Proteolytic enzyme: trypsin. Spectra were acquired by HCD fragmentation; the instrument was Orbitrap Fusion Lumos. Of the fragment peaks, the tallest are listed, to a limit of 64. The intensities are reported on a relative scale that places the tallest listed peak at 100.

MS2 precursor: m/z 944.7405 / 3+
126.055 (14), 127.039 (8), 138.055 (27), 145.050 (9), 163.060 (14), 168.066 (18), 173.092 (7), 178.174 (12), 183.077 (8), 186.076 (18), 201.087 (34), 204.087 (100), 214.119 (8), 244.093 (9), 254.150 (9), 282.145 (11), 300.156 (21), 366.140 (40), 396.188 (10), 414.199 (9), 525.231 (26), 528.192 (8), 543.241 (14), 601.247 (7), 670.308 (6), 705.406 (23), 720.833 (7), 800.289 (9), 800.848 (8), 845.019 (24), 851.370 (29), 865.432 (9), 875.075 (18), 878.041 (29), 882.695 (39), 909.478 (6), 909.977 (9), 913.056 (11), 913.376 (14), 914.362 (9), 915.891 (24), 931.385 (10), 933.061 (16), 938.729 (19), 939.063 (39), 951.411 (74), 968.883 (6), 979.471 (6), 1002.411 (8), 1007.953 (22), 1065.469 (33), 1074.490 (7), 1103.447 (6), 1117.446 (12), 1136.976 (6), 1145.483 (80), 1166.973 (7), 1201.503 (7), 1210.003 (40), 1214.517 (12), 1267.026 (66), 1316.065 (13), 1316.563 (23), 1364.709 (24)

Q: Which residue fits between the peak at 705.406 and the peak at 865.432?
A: A difference of 160.026 is observed; it matches cysteine (C) with carbamidomethylation, residue mass 160.031.

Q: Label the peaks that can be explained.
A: 705.406 = y(6); 865.432 = y(7) +C(+57.02); 670.308 = y(12) 2+; 720.833 = y(13) 2+ +T; 800.848 = y(14) 2+ +C(+57.02); 851.370 = y(15) 2+ +T; 915.891 = y(16) 2+ +E; 951.411 = y(17) 2+ +A; 1007.953 = y(18) 2+ +I; 1065.469 = y(19) 2+ +D; 1145.483 = y(20) 2+ +C(+57.02); 1210.003 = y(21) 2+ +E; 1267.026 = y(22) 2+ +N; 845.019 = y(22) 3+; 1316.563 = y(23) 2+ +V; 878.041 = y(23) 3+; 201.087 = b(2) +EA; 300.156 = b(3) +V; 414.199 = b(4) +N; 543.241 = b(5) +E; 931.385 = b(8) +C(+57.02)DI; 1136.976 = y(20)-NH3 2+; 183.077 = b(2)-H2O; 282.145 = b(3)-H2O; 396.188 = b(4)-H2O; 525.231 = b(5)-H2O; 800.289 = b(7)-H2O; 913.376 = b(8)-H2O; 914.362 = b(8)-NH3; 173.092 = a(2); 938.729 = prec-H2O 3+; 939.063 = prec-NH3 3+; 214.119 = internal VN; 244.093 = internal NE

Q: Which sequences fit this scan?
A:
#1 EAVNEC(+57.02)DIAETC(+57.02)TGDSSQC(+57.02)PPNLHK [99%]